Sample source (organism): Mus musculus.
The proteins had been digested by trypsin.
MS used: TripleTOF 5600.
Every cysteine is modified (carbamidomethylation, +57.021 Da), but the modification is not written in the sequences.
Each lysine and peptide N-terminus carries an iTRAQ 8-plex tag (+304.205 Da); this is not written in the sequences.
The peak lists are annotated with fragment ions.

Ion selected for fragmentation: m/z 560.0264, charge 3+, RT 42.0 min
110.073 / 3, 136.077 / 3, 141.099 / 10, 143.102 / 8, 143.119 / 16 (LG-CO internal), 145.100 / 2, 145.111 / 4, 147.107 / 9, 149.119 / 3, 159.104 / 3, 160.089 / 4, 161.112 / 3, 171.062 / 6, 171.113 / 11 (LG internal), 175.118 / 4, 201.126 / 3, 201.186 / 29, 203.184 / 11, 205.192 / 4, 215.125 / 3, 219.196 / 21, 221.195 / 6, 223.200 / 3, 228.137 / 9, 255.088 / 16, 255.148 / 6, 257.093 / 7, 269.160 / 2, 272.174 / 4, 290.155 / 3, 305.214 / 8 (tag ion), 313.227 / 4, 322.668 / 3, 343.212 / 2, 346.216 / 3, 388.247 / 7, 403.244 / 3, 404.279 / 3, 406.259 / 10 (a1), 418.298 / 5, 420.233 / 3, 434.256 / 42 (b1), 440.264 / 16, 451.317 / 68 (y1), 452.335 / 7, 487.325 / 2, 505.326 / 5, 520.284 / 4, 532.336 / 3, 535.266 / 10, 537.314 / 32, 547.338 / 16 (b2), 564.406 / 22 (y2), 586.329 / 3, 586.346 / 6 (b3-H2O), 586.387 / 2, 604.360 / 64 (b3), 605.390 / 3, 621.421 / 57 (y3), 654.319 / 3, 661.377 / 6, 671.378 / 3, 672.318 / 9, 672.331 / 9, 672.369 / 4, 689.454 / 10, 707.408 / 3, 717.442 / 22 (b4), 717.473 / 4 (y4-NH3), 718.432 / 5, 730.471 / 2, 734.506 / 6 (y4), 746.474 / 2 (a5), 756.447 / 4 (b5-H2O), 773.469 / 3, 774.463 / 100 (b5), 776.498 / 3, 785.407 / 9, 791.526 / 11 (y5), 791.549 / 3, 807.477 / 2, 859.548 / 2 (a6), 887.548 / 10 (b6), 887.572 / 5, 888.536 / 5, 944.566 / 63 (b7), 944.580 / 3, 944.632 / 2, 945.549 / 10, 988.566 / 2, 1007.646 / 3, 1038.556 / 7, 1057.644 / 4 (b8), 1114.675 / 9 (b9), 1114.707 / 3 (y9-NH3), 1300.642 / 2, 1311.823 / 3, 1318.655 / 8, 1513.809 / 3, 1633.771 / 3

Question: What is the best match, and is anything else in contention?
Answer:
- ELGLGLGLGLK (99%)

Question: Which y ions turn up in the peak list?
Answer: y1, y2, y3, y4 and y5.